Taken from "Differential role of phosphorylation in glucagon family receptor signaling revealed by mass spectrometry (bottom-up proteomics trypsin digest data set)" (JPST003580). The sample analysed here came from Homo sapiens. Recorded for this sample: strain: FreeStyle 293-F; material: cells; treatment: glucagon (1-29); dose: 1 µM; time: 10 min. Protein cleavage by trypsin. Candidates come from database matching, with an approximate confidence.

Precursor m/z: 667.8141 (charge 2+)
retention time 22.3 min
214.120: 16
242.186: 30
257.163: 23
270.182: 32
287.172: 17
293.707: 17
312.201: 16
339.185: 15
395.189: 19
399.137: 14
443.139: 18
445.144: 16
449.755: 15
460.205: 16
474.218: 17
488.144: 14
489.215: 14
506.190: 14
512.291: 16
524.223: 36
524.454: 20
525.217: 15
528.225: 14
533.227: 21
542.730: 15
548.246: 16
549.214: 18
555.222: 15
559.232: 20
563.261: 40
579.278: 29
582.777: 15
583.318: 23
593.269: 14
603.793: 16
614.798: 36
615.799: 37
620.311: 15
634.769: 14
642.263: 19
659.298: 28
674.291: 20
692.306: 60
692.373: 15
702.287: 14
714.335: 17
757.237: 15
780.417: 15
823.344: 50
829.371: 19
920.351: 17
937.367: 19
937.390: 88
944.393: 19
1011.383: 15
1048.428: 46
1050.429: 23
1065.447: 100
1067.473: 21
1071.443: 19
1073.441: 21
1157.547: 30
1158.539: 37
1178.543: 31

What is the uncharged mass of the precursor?
1333.614 Da, calculated as (m/z − 1.00728) × 2.

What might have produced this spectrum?
[Carbamidomethyl]-VLQNMEQC[Carbamidomethyl]QK
Probability correct: 85%
Runners-up: none

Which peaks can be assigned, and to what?
242.186 → a2
257.163 → y2-H2O
270.182 → b2
512.291 → b4
524.223 → y8-H2O++
533.227 → y8++
563.261 → y4
659.298 → p-NH3++
674.291 → y5-H2O
692.306 → y5
823.344 → y6
920.351 → y7-NH3
937.390 → y7
1048.428 → y8-NH3
1065.447 → y8
1178.543 → y9

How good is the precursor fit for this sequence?
From the calculated m/z, 667.8132, an error of +1.3 ppm follows.

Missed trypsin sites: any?
None present.

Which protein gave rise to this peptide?
Protein SAAL1 (SAAL1, Q96ER3), residues 359 to 368.